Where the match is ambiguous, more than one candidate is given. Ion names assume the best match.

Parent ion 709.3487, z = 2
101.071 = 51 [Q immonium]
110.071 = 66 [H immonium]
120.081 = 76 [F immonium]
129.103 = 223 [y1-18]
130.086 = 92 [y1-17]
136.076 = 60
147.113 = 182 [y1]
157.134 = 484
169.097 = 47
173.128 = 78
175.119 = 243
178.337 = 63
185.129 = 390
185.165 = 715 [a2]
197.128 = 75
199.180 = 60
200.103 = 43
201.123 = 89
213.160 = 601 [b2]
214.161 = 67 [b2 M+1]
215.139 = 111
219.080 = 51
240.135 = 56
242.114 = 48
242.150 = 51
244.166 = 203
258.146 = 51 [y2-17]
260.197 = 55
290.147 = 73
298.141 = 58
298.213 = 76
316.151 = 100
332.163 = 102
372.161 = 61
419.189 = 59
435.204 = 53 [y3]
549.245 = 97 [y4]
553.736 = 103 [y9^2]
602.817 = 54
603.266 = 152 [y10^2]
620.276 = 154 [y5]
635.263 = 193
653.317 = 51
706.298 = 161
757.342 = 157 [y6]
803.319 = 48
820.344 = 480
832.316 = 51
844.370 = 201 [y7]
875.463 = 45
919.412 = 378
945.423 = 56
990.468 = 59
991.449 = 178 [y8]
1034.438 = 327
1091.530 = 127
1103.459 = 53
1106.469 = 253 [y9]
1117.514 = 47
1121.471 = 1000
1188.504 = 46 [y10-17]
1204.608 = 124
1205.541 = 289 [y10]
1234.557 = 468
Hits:
* LVVDFSHANC(cam)QK, 0.99
Molecular formula: C61H96N18O19S
Calculated mass: 1416.6820 Da
Precursor mass error: +0.6 ppm
Share of listed intensity explained: 37%
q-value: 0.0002
Protein match: Phospho-2-dehydro-3-deoxyheptonate aldolase (VC_1507, Q9KRX6)
Location: 305-316
Measured neutral mass: 1416.683 Da

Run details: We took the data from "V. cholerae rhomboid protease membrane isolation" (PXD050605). This sample is of Vibrio cholerae O1 biovar El Tor str. N16961 origin. Digestion was done with trypsin. Data were collected on Orbitrap Fusion Lumos.